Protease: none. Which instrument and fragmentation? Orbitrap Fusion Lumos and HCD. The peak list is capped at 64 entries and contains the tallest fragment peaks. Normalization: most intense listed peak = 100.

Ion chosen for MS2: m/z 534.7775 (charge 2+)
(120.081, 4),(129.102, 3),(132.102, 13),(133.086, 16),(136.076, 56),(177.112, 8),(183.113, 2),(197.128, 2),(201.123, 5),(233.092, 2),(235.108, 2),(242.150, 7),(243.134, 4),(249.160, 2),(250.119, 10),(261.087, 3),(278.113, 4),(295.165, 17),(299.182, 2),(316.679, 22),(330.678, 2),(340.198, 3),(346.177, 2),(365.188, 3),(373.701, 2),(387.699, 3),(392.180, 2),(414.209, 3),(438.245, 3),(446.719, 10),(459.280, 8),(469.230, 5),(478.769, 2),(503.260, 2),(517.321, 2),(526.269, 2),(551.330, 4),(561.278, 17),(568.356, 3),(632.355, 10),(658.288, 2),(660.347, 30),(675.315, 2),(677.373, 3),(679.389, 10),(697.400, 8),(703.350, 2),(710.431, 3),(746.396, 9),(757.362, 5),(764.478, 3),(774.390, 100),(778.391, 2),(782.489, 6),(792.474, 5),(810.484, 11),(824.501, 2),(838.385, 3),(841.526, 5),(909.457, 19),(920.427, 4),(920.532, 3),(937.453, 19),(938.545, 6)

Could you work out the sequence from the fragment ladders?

Precursor neutral mass is 1067.540 Da (m/z 534.7775, charge state 2+).

b ions: N-terminus first, starting mass one proton (1.007):
b? 299.182: +298.175 = a gap, left open
b? 414.209: +115.027 = D
b? 561.278: +147.069 = F
b? 660.347: +99.069 = V
b? 774.390: +114.043 = N
b? 937.453: +163.063 = Y
What remains between the final b ion and the whole peptide (MH+, less water)? 113.08 = L/I

Sequence with mass gaps: {298.175}DFVNYL. I and L are not distinguished.

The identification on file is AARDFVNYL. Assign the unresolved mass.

Gap 298.175 -> AAR (298.175)
The whole peptide comes to 1067.540 Da, against 1067.540 measured.

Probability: 99%
Peaks accounted for: 774.390 = b7, 136.076 = immonium Y, 660.347 = b6, 937.453 = b8, 909.457 = a8, 561.278 = b5, 295.165 = y2, 132.102 = y1, 632.355 = a6, 250.119 = internal-NY-CO, 746.396 = a7, 757.362 = b7-NH3, 469.230 = b8^2+, 278.113 = internal-NY, 920.427 = b8-NH3, 120.081 = immonium F, 414.209 = b4, 387.699 = b7^2+, 526.269 = precursor-NH3^2+, 330.678 = b6^2+, 392.180 = y3-NH3, 299.182 = b3